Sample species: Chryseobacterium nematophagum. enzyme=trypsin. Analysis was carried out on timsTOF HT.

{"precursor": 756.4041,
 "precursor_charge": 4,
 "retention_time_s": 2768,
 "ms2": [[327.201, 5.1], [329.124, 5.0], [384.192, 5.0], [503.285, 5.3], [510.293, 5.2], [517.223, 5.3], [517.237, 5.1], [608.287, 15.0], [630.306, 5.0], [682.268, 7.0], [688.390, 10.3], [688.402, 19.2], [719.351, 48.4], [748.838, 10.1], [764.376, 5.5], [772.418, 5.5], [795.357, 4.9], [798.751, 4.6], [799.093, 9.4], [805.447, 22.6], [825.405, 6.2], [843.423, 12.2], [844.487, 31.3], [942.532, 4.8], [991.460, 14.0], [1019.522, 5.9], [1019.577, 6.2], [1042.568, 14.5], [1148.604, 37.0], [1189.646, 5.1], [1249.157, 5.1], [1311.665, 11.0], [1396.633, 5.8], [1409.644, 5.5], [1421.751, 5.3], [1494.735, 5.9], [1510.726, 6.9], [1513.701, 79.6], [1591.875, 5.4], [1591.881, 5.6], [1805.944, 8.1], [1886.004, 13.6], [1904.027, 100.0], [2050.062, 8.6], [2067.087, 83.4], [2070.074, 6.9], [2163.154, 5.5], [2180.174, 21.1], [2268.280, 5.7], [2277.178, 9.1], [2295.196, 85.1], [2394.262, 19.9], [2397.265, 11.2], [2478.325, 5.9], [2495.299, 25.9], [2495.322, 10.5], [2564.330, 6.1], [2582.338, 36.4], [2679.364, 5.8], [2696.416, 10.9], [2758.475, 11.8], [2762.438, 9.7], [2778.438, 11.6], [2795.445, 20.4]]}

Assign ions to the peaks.
503.285 -> y_4, 805.447 -> y_7, 1019.577 -> y_9, 510.293 -> y_9 2+, 1591.875 -> y_14, 1904.027 -> y_17, 2067.087 -> y_18, 2180.174 -> y_19, 2295.196 -> y_20, 2394.262 -> y_21, 798.751 -> y_21 3+, 2495.299 -> y_22, 2582.338 -> y_23, 2696.416 -> y_24, 2795.445 -> y_25, 327.201 -> b_3, 843.423 -> b_8, 1886.004 -> y_17-H2O, 2050.062 -> y_18-NH3, 2163.154 -> y_19-NH3, 2277.178 -> y_20-H2O, 2478.325 -> y_22-NH3, 2564.330 -> y_23-H2O, 2679.364 -> y_24-NH3, 2778.438 -> y_25-NH3, 825.405 -> b_8-H2O

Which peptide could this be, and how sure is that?
NIVNSTVDIYPSQVKDVMTISSKENLK
Posterior probability: 0.99
Alternatives: none

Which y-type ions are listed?
y4, y7, y9, y14, y17, y18, y19, y20, y21, y22, y23, y24 and y25.